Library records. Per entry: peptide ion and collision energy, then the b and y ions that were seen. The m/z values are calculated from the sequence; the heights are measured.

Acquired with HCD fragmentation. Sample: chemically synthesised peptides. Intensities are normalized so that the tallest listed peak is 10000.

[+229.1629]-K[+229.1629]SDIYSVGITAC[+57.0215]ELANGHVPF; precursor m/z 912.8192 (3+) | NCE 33
#1 1421.840  900 (b9)
#2 1308.756  700 (b8)
#3 1251.735  800 (b7)
#4 1188.125  300 (b18^2)
#5 1152.667  1000 (b6)
#6 1119.596  4099 (b17^2)
#7 1091.085  1700 (b16^2)
#8 1065.635  700 (b5)
#9 1034.063  2000 (b15^2)
#10 998.545  2900 (b14^2)
#11 942.003  6299 (b13^2)
#12 902.571  600 (b4)
#13 877.482  1801 (b12^2)
#14 797.466  2900 (b11^2)
#15 789.487  1400 (b3)
#16 761.948  4500 (b10^2)
#17 711.424  6299 (b9^2)
#18 654.882  10000 (b8^2)
#19 626.371  4700 (b7^2)
#20 587.428  500 (b1)
#21 576.837  6099 (b6^2)
#22 556.288  300 (y5)
#23 533.321  2800 (b5^2)
#24 451.789  1400 (b4^2)
#25 395.247  5898 (b3^2)
#26 362.207  500 (y3)
#27 294.218  200 (b1^2)
#28 263.139  3401 (y2)
#29 166.086  300 (y1)

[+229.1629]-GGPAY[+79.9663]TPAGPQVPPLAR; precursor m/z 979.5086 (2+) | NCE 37
#1 1783.898  200 (b16)
#2 1671.825  200 (y16)
#3 1614.804  400 (y15)
#4 1446.714  200 (y13)
#5 1405.672  1100 (b12)
#6 1306.603  900 (b11)
#7 1203.684  1100 (y12)
#8 1102.637  4099 (y11)
#9 1081.492  1400 (b9)
#10 1024.470  1801 (b8)
#11 1005.584  400 (y10)
#12 953.433  100 (b7)
#13 934.547  2100 (y9)
#14 877.525  1500 (y8)
#15 856.380  2200 (b6)
#16 780.473  100 (y7)
#17 755.333  2200 (b5)
#18 652.414  1000 (y6)
#19 553.346  10000 (y5)
#20 512.303  2100 (b4)
#21 456.293  900 (y4)
#22 441.266  400 (b3)
#23 439.266  500 (y8^2)
#24 359.240  100 (y3)
#25 344.213  3401 (b2)
#26 287.192  2000 (b1)
#27 246.156  700 (y2)
#28 175.119  2400 (y1)

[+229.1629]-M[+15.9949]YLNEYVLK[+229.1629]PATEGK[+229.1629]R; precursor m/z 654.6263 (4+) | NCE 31
#1 1014.050  2500 (b13^2)
#2 987.578  2500 (y7)
#3 982.073  2500 (y13^2)
#4 896.439  5000 (b5)
#5 860.530  2500 (y11^2)
#6 814.960  2500 (b9^2)
#7 814.462  5000 (b15^3)
#8 778.998  5000 (y10^2)
#9 747.100  2500 (y15^3)
#10 729.464  10000 (y9^2)
#11 672.922  2500 (y8^2)
#12 574.022  7500 (y11^3)
#13 494.293  5000 (y7^2)
#14 295.203  7500 (y3^2)
#15 175.119  2500 (y1)